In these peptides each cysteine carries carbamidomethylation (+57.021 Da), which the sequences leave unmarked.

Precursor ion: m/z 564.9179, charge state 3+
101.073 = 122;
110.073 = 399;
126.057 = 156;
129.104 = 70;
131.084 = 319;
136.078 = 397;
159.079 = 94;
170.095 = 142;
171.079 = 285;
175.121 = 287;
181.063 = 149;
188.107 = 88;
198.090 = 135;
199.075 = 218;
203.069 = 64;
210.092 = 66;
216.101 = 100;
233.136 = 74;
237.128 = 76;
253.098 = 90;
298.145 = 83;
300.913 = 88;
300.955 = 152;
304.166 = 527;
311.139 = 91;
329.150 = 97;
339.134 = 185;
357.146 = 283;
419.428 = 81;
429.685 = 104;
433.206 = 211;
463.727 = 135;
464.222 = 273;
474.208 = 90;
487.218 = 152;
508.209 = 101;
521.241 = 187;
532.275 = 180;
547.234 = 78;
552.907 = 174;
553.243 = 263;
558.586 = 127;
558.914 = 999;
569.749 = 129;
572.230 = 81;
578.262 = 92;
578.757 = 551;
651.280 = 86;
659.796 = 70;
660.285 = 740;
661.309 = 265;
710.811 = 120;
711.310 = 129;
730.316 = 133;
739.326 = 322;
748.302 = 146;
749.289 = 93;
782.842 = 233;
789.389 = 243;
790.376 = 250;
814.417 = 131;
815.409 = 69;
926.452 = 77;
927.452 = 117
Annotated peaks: a1 (101.07), imm(H) (110.07), int. GT-CO (131.08), imm(Y) (136.08), int. GT (159.08), y1 (175.12), a2 (188.11), b2-H2O (198.09), b2-NH3 (199.08), b2 (216.10), int. DH (253.10), y2 (304.17), b4-NH3 (357.15), y3 (433.21), y7^2+ (463.73), y11^3+ (474.21), y8^2+ (521.24), y4 (532.28), precursor-H2O^3+ (558.91), y9-H2O^2+ (569.75), b10-H2O^2+ (572.23), y9^2+ (578.76), y10-H2O^2+ (651.28), y10^2+ (660.29), y11^2+ (710.81), y11^2+ isotope (711.31), y12-H2O^2+ (730.32), y12^2+ (739.33), b7-H2O (749.29), y13^2+ (782.84), y6 (789.39), y7 (926.45)
Proposed sequence: QSGTYN[+0.9840]DHEQVEER
Assignment confidence: strong
Molecular formula: C68H101N21O30 | Theoretical neutral mass: 1691.7023 Da | Intensity explained: 65% | Bond coverage: 12 of 13 | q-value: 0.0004 | Organism: Brochothrix thermosphacta | Stretches of unproven order: E9-Q10

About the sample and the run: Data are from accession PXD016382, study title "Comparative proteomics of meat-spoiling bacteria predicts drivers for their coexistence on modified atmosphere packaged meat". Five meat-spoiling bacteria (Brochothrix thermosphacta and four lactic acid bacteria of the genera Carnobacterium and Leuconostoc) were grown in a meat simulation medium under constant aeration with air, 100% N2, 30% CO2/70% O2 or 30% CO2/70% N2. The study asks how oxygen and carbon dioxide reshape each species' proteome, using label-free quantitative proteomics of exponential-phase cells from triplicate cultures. For digestion, trypsin was used. The peptide ions were fragmented by HCD; the mass spectrometer was Q Exactive HF-X.